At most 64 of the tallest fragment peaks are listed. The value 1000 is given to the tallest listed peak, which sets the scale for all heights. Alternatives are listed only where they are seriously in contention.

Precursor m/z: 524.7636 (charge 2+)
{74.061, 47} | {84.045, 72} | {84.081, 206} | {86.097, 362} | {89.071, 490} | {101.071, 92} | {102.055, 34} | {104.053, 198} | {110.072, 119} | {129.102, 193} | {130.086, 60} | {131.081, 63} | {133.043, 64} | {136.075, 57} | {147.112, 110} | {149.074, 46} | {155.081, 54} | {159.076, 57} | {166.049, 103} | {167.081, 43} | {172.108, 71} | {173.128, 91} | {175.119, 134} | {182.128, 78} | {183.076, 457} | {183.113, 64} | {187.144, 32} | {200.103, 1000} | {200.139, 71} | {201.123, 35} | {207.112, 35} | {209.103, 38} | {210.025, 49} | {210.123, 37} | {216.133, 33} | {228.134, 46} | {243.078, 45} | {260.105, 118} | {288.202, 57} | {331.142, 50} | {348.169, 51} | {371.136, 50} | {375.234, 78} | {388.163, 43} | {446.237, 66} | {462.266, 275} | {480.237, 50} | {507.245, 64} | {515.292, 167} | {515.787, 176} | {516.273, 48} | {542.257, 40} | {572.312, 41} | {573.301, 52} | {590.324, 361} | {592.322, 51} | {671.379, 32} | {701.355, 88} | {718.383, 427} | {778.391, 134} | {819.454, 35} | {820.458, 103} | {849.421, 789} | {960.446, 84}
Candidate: AQMQQSSLR [99%]
Modifications: none; Chemical formula: C41H73N15O15S; Calculated mass: 1047.5131 Da; Share of listed intensity explained: 61%; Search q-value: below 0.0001; Neutral mass: 1047.513 Da
Annotated peaks: {"immonium Q-NH3": 84.045, "immonium L/I": 86.097, "immonium Q": 101.071, "immonium M": 104.053, "a2": 172.108, "internal SL-CO": 173.128, "y1": 175.119, "b2-NH3": 183.076, "internal SL-H2O": 183.113, "b2": 200.103, "internal SL": 201.123, "internal QM": 260.105, "y2": 288.202, "b3": 331.142, "y3": 375.234, "internal QMQ": 388.163, "y4": 462.266, "y8-H2O^2": 480.237, "y5-H2O": 572.312, "y5-NH3": 573.301, "y5": 590.324, "y6-NH3": 701.355, "y6": 718.383, "y7": 849.421, "y8-NH3": 960.446}

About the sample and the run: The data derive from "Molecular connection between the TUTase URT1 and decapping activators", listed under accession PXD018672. Taxon: Arabidopsis thaliana. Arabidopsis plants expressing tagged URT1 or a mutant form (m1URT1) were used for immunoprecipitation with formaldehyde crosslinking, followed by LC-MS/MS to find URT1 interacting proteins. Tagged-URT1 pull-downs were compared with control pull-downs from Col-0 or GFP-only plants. The protein sample was treated with trypsin for digestion.